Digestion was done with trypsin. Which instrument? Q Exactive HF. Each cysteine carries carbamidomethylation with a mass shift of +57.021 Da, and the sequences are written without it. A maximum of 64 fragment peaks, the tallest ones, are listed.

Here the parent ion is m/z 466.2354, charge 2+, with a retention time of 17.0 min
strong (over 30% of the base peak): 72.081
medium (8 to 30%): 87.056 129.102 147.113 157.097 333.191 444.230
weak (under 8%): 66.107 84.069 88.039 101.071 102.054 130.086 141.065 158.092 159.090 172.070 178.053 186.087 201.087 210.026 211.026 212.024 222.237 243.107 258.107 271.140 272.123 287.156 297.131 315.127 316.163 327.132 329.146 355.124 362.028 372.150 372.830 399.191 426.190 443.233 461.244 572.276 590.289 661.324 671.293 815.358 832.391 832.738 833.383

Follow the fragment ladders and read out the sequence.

Charge 2+ and m/z 466.2354 put the neutral mass of the precursor at 930.456 Da.

Reading the y ions from the C-terminus, with water plus a proton (19.018) as the start:
y1 147.113: +128.095 = K
y2 333.191: +186.078 = W
y3 461.244: +128.053 = Q
y4 590.289: +129.045 = E
y5 661.324: +71.035 = A
y7 832.391: +171.067 = a gap (could be G + N, in either order)
The gap from the last y ion to the whole peptide (MH+) is 99.07, which corresponds to V

b-ion ladder, read starting at the N-terminus, from a single proton (1.007):
b? 157.097: +156.090 = a gap (could be R, or G + V, in either order)
b? 271.140: +114.043 = N

From b 157.097, y 832.391 and the neutral mass: 57.02 = G

This spectrum was matched to VGNAEQWK, which has a computed mass of 930.456 Da.

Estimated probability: 99%
Fragment assignments: 72.08 = imm V, 87.06 = imm N, 101.07 = imm Q, 102.05 = imm E, 129.10 = a2, 130.09 = y1-NH3, 147.11 = y1, 157.10 = b2, 158.09 = NA-CO internal, 159.09 = imm W, 172.07 = GN internal, 186.09 = NA internal, 201.09 = AE internal, 243.11 = GNA internal, 258.11 = EQ internal, 271.14 = b3, 315.13 = NAE internal, 316.16 = y2-NH3, 329.15 = AEQ internal, 333.19 = y2, 372.15 = GNAE internal, 444.23 = y3-NH3, 461.24 = y3, 572.28 = y4-H2O, 590.29 = y4, 661.32 = y5, 815.36 = y7-NH3, 832.39 = y7